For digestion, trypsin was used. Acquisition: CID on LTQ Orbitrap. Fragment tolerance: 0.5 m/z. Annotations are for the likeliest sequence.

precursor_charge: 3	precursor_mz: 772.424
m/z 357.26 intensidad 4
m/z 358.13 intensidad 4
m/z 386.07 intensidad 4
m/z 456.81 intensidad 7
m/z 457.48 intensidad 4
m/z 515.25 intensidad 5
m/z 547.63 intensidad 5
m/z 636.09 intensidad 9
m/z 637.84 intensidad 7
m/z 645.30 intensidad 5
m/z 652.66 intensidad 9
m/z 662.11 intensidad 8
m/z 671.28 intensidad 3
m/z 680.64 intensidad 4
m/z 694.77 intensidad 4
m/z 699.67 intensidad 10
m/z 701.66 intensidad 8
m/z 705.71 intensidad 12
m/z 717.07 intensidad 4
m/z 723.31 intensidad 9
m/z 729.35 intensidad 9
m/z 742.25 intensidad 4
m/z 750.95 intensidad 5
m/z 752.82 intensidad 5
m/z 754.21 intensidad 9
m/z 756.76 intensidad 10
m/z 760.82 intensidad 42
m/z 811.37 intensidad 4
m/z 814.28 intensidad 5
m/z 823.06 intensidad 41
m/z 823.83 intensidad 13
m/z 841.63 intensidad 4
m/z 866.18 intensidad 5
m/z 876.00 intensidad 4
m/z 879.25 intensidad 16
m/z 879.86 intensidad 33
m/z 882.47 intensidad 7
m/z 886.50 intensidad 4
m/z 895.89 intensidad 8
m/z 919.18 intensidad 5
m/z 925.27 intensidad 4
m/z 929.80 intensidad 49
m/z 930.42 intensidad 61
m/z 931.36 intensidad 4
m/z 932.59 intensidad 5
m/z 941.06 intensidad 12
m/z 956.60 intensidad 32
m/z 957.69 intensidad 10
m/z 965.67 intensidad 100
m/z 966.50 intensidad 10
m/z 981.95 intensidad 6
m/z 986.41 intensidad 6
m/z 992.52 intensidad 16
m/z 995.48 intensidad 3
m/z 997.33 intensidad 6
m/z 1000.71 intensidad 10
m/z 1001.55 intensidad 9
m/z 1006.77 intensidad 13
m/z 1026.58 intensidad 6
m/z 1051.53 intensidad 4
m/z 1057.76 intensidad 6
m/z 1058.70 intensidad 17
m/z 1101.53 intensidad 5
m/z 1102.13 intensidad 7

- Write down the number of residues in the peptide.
  The peptide is 23 residues long.

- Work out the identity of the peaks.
  965.67 y19++, 930.42 y18++, 823.06 y16++, 879.86 y17++, 956.60 y19-H2O++, 992.52 y20-NH3++ or y20-H2O++, 636.09 y13-H2O++, 386.07 b4, 671.28 b7

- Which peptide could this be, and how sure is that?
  {"LSNAATIDQLGSDLAKGLLMGAR": "high"}